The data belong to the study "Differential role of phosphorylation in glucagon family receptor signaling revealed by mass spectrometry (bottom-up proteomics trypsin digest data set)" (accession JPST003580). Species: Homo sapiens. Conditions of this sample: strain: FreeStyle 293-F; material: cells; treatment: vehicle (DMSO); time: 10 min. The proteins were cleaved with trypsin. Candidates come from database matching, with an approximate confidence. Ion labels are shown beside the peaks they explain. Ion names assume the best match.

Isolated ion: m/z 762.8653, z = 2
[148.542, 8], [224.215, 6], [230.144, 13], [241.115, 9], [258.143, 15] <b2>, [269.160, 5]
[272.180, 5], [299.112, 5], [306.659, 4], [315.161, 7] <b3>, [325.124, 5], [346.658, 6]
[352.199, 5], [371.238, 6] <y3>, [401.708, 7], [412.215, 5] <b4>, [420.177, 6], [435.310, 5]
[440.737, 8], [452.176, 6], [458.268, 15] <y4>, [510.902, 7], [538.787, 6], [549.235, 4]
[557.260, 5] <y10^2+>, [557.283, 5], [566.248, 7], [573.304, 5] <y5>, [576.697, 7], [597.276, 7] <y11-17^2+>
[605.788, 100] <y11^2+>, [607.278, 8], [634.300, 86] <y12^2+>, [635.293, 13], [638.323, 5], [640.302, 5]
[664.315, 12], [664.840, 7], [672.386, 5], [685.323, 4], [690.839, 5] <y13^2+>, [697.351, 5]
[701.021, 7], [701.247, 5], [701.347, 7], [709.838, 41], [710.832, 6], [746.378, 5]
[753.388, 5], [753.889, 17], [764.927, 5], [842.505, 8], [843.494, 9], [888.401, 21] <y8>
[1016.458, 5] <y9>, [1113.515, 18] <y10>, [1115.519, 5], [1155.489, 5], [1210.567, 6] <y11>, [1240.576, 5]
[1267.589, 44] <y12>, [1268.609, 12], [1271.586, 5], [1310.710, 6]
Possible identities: {"[+57.0215]-SLGPPQGEEDSVPR": 0.50}